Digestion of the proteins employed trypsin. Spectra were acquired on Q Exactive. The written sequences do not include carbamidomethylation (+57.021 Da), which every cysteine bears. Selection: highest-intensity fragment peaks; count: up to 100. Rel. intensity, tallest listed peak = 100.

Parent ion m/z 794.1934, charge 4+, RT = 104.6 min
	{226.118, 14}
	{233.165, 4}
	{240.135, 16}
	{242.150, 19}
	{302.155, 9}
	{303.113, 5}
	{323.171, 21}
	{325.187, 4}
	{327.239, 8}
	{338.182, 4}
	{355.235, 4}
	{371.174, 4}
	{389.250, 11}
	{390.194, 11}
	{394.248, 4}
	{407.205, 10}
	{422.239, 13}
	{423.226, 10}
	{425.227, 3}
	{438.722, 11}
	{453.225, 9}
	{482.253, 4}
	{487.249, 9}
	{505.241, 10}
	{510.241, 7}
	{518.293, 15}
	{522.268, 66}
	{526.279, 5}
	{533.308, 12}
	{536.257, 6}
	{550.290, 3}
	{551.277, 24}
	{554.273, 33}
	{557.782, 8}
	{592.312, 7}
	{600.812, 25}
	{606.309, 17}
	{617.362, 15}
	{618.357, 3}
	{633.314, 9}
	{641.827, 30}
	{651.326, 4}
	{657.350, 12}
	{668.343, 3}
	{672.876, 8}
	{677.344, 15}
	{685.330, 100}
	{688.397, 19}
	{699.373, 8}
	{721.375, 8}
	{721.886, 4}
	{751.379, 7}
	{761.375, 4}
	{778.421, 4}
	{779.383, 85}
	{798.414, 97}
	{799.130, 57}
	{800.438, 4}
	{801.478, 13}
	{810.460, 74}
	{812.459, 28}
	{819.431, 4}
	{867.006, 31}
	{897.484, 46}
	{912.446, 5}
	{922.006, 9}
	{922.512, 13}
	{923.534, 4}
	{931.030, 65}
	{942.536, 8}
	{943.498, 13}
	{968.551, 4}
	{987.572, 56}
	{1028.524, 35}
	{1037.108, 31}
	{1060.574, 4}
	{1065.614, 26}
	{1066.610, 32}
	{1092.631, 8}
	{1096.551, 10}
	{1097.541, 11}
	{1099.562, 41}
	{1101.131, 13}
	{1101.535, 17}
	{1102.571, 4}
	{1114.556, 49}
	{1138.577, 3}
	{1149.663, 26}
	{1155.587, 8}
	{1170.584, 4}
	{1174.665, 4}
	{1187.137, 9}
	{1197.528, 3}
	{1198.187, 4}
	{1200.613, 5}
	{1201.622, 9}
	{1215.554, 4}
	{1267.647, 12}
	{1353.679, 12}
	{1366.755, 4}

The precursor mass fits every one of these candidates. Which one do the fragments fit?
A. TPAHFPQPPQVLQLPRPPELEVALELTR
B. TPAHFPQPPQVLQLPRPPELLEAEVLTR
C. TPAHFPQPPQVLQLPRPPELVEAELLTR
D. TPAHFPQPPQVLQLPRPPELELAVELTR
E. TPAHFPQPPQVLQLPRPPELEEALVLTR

Answer: D

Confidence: 0.99
What each peak is:
- 226.118: PQ internal
- 242.150: a3
- 323.171: PQP internal
- 325.187: PQV internal
- 389.250: y3
- 390.194: b7²⁺
- 407.205: b4
- 422.239: PPQV internal
- 438.722: b8²⁺
- 453.225: PAHF internal
- 487.249: b9²⁺
- 518.293: y4
- 526.279: a5
- 536.257: b5-H2O
- 551.277: b10²⁺
- 554.273: b5
- 600.812: b11²⁺
- 617.362: y5
- 633.314: b6-H2O
- 651.326: b6
- 657.350: b12²⁺
- 688.397: y6
- 721.375: b13²⁺
- 761.375: b7-H2O
- 779.383: b7
- 799.130: y21³⁺
- 801.478: y7
- 810.460: y14²⁺
- 867.006: y15²⁺
- 922.512: y16-NH3²⁺
- 931.030: y16²⁺
- 987.572: y17²⁺
- 1037.108: y18²⁺
- 1092.631: y19-NH3²⁺
- 1101.131: y19²⁺
- 1101.535: b10
- 1149.663: y20²⁺
- 1187.137: b21²⁺
- 1198.187: y21²⁺
- 1200.613: b11
- 1366.755: y12
Probably co-isolated: ALGLGTDAIMGNPAAMVLYPSYR, 3+, precursor 794.41. Ions: y2 338.182, b4 355.235, y4 522.268, y5 685.330, y6 798.414, y7 897.484, y8 1028.524, y9 1099.562, b12 1114.556, y11 1267.647, b15 1353.679